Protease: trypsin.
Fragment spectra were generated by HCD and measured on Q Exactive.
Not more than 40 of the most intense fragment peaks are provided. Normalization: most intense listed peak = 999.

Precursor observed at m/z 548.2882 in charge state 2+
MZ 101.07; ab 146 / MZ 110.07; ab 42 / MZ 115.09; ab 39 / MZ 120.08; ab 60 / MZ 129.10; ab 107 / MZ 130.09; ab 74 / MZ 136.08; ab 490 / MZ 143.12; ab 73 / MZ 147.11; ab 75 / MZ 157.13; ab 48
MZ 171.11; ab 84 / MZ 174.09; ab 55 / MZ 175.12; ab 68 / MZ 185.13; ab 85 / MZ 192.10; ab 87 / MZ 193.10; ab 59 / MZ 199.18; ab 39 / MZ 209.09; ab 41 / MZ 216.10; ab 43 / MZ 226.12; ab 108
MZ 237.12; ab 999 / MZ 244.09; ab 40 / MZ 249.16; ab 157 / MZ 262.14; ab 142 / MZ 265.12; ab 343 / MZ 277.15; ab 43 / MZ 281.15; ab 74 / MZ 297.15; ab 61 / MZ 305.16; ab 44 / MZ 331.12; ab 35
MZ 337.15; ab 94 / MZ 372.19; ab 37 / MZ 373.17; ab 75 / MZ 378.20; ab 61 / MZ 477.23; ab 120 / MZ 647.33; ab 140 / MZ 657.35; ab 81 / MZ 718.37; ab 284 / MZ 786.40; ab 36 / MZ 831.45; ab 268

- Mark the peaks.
  147.11 (y1 +K); 262.14 (y2 +D); 477.23 (y4 +SQ); 647.33 (y6 +VA); 718.37 (y7 +A); 831.45 (y8 +I); 265.12 (b2 +TY); 378.20 (b3 +I); 129.10 (y1-18); 130.09 (y1-17); 372.19 (y3-18); 373.17 (y3-17); 237.12 (a2); 143.12 (internal AV-28); 157.13 (internal IA-28); 171.11 (internal AV); 185.13 (internal IA); 216.10 (internal SQ); 244.09 (internal QD); 249.16 (internal YI-28); 277.15 (internal YI); 331.12 (internal SQD); 101.07 (immonium Q); 136.08 (immonium Y)

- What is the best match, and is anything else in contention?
  TYIAVASQDK
Match confidence: 0.99

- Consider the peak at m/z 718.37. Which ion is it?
  The m/z 718.37 peak is y7, meaning the last 7 residues (AVASQDK), charge 1+.

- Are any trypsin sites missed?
  Count: 0.